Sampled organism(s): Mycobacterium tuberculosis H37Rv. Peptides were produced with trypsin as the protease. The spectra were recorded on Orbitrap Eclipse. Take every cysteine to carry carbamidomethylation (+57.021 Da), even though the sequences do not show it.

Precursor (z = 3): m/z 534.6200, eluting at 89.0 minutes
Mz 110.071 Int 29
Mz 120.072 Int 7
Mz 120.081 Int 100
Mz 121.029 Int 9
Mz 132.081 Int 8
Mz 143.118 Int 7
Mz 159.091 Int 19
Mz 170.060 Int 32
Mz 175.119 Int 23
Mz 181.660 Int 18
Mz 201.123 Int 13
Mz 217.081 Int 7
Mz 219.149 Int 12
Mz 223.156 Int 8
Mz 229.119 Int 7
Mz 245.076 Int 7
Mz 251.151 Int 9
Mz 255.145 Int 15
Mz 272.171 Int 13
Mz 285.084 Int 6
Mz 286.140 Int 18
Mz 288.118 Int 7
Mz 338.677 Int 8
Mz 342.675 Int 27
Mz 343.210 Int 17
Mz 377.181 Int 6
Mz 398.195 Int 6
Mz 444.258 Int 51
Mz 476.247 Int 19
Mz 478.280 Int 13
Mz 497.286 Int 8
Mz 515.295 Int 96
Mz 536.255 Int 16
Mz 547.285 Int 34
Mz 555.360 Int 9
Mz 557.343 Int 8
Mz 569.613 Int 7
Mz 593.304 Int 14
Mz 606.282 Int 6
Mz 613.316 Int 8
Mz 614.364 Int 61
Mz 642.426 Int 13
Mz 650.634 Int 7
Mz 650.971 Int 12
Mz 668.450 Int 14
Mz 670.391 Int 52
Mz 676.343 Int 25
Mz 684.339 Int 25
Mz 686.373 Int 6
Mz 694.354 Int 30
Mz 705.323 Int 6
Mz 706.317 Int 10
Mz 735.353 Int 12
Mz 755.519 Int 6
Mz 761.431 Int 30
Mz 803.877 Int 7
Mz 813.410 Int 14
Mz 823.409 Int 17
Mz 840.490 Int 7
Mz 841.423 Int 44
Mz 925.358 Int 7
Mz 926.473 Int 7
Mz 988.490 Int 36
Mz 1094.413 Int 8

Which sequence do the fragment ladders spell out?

The 3+ precursor ion, m/z 534.6200, has neutral mass 1600.838 Da.

For the y series, read from the C-terminus and start from water plus a proton (19.018):
y1 175.119: +156.101 = R
y2 272.171: +97.052 = P
y3 343.210: +71.039 = A
y4 444.258: +101.048 = T
y5 515.295: +71.037 = A
y6 614.364: +99.069 = V
y7 761.431: +147.067 = F
Gap between the last y ion and the whole peptide (MH+): 840.41 = a gap (residues unknown)

b ladder, starting at 1.007 for a proton, read from the N-terminus:
b2 251.151: +250.144 = perhaps H + L/I (order unknown)
b(n) 478.280: +227.129 = perhaps A + R, or L/I + N, or Q + V (order unknown)
b(n) 593.304: +115.024 = D
b(n) 694.354: +101.050 = T
b(n) 841.423: +147.069 = F
b(n) 988.490: +147.067 = F

That gives [250.144 Da][227.129 Da]DTFFVATAPR; these steps do not settle the rest.

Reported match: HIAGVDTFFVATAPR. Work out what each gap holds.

HI weighs 250.143, for the gap of 250.144.
AGV weighs 227.127, for the gap of 227.129.
The peptide's calculated mass is 1600.836 Da.

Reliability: 0.99
Matched peaks:
120.081: imm F
515.295: y5
614.364: y6
444.258: y4
841.423: b8
988.490: b9
694.354: b7
761.431: y7
110.071: imm H
175.119: y1
823.409: b8-H2O
343.210: y3
255.145: y2-NH3
593.304: b6
272.171: y2
478.280: b5
251.151: b2
223.156: a2
497.286: y5-H2O
338.677: b7-H2O^2
217.081: int. DT